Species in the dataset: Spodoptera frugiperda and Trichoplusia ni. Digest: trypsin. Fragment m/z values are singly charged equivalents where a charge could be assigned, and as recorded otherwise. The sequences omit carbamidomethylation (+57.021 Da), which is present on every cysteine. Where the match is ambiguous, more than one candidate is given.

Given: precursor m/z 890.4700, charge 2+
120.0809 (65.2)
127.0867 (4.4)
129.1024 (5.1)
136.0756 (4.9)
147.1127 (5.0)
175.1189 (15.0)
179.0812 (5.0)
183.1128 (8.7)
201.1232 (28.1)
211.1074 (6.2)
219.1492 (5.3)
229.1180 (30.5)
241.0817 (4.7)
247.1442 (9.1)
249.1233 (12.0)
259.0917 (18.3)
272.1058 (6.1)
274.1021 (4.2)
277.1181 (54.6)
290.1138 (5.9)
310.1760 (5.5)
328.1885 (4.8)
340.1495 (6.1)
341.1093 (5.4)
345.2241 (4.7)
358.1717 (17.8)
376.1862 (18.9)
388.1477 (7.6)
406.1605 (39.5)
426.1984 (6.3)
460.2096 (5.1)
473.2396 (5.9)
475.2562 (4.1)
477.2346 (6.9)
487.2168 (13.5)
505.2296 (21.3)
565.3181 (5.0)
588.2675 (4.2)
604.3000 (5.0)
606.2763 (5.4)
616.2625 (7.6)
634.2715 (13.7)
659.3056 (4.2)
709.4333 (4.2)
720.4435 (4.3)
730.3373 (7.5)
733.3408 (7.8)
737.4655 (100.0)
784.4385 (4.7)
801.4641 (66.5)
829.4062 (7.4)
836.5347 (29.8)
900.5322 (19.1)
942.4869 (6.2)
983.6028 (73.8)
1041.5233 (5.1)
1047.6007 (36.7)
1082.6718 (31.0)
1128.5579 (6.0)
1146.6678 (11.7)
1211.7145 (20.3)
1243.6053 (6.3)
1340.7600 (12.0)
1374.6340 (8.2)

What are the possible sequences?
EVFEEVFVPLVM(ox)GIR
Estimated probability: 0.99

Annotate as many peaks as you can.
ion	m/z
y7-CH4SO	737.4655
y9-CH4SO	983.6028
y7	801.4641
F immonium	120.0809
int. FEE	406.1605
y9	1047.6007
y10-CH4SO	1082.6718
b2	229.1180
y8-CH4SO	836.5347
a2	201.1232
b4	505.2296
y11-CH4SO	1211.7145
y8	900.5322
b3	376.1862
b3-H2O	358.1717
y1	175.1189
b5	634.2715
b4-H2O	487.2168
y12-CH4SO	1340.7600
y10	1146.6678
b6	733.3408
b5-H2O	616.2625
int. FEE-H2O	388.1477
a4	477.2346
b2-H2O	211.1074
a5	606.2763
y7-NH3	784.4385
y3	345.2241
int. EVFV	475.2562

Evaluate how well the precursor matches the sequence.
Calculated m/z: 890.4711; error: -1.3 ppm.